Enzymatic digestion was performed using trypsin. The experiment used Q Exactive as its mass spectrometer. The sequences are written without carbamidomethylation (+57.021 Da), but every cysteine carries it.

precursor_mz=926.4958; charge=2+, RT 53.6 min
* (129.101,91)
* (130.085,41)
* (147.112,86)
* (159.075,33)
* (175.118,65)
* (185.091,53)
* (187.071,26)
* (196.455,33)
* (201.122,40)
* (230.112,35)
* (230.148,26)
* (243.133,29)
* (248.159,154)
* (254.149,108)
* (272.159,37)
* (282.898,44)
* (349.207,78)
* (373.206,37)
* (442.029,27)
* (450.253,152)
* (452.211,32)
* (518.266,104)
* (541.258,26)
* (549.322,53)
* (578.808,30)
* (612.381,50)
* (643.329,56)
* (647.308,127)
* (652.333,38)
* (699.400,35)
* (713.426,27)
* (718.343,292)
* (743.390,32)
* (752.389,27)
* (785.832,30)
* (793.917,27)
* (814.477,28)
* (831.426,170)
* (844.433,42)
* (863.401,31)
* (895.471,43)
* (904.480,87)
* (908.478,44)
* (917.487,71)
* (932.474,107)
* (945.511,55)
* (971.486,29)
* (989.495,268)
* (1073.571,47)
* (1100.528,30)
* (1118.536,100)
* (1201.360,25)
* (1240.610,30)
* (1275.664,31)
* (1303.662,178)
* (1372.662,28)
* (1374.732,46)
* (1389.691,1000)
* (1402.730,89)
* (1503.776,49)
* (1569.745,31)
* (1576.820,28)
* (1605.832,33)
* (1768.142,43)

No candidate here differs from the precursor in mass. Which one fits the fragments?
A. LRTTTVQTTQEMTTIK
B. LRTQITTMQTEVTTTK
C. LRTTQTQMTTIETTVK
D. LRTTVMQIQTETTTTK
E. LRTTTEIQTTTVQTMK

Best fit: B
b and y ions matched: 1 for A, 16 for B, 2 for C, 7 for D and 1 for E.

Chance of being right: 99%
Explained peaks: y1-H2O (129.101), y1-NH3 (130.085), y1 (147.112), y2-H2O (230.148), y2 (248.159), y3 (349.207), y4 (450.253), y5 (549.322), b10-H2O 2+ (578.808), b5 (612.381), b11-H2O 2+ (643.329), b11 2+ (652.333), b6 (713.426), b13-H2O 2+ (743.390), b13 2+ (752.389), b14-H2O 2+ (793.917), b7 (814.477), b15-H2O 2+ (844.433), precursor-H2O 2+ (917.487), b8 (945.511), b9 (1073.571), y11 (1240.610), a11 (1275.664), b11 (1303.662), a12 (1374.732), b12 (1402.730), b13 (1503.776)